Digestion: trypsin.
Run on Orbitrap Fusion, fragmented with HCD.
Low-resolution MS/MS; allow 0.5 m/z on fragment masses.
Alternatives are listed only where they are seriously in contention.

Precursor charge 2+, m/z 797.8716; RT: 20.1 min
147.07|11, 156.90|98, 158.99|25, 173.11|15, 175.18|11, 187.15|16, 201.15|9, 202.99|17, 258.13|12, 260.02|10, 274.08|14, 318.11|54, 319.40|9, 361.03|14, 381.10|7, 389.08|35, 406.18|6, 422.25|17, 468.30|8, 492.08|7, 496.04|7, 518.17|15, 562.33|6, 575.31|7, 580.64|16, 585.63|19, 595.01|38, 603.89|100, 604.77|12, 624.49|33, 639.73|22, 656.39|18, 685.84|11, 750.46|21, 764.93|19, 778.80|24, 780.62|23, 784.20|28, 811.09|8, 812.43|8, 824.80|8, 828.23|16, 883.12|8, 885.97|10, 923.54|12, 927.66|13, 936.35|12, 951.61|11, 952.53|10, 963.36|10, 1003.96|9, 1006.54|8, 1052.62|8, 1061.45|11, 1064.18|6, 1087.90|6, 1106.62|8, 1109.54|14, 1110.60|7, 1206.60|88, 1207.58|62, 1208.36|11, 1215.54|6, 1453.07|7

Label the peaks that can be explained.
* 147.07 = y1
* 175.18 = a2
* 202.99 = b2
* 318.11 = b3
* 389.08 = b4
* 422.25 = y4
* 595.01 = y13-H2O²⁺
* 603.89 = y13²⁺
* 750.46 = y8
* 828.23 = b9-NH3
* 951.61 = y10
* 1052.62 = y11
* 1109.54 = y12
* 1110.60 = y12+i
* 1206.60 = y13
* 1207.58 = y13+i

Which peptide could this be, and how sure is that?
MADAPGTSNGATVSSTK, very high

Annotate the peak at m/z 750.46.
The peak at m/z 750.46 is y8: the last 8 residues (GATVSSTK), charge 1+.

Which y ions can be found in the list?
y1, y4, y8, y10, y11, y12 and y13.